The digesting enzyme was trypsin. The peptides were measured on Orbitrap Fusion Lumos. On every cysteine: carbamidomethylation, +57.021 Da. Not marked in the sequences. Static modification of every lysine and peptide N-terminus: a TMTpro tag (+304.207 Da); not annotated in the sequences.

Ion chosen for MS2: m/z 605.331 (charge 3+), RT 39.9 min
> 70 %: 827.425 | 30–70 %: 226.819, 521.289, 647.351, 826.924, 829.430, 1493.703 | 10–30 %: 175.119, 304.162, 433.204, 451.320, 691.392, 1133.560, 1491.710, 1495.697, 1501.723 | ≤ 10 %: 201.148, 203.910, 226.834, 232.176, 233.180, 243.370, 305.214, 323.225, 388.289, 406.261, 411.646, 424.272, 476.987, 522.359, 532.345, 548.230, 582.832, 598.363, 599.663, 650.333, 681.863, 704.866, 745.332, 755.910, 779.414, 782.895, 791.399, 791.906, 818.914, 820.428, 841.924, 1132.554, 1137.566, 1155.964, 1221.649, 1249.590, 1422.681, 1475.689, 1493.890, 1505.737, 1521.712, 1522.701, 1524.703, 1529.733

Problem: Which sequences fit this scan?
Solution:
- TN[+0.9840]ELKADEER (99%)

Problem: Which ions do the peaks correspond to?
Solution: [(175.119, "y1"), (304.162, "y2"), (305.214, "tag ion"), (406.261, "b1"), (433.204, "y3"), (521.289, "b2"), (548.230, "y4"), (582.832, "y7++"), (598.363, "b5++"), (647.351, "y8++"), (650.333, "b3"), (691.392, "b7++"), (704.866, "y9++"), (755.910, "b8++"), (820.428, "b9++")]

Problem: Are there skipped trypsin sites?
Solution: 1 altogether: after K5.

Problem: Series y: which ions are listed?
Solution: y1, y2, y3, y4, y7, y8 and y9.

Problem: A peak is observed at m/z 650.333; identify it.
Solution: m/z 650.333 is due to b3, that is, the first 3 residues (TNE), charge 1+.

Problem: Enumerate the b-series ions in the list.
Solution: b1, b2, b3, b5, b7, b8 and b9.